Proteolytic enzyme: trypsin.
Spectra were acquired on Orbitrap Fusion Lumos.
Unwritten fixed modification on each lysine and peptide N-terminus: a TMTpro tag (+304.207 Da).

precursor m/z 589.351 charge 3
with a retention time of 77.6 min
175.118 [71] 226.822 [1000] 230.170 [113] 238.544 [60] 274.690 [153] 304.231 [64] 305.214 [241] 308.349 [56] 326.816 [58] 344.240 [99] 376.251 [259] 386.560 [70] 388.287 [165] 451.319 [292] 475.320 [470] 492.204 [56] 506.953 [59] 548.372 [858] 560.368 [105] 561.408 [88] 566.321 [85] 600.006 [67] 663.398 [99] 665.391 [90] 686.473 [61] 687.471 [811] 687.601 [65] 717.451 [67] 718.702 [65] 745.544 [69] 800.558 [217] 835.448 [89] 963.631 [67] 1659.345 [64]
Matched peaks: 451.319 = y1 | 548.372 = y2 | 274.690 = y2++ | 663.398 = y3 | 835.448 = y5 | 376.251 = b1 | 475.320 = b2 | 687.471 = b4 | 800.558 = b5 | 305.214 = intact tag
Suggested sequence: AVIVIMGDDPK - very high
Modified residues: only the fixed ones
Molecular formula: C67[13C]14H138N14[15N]4O22S
Intensity explained: 56%
Bond coverage: 8 of 10
Measured neutral mass: 1765.031 Da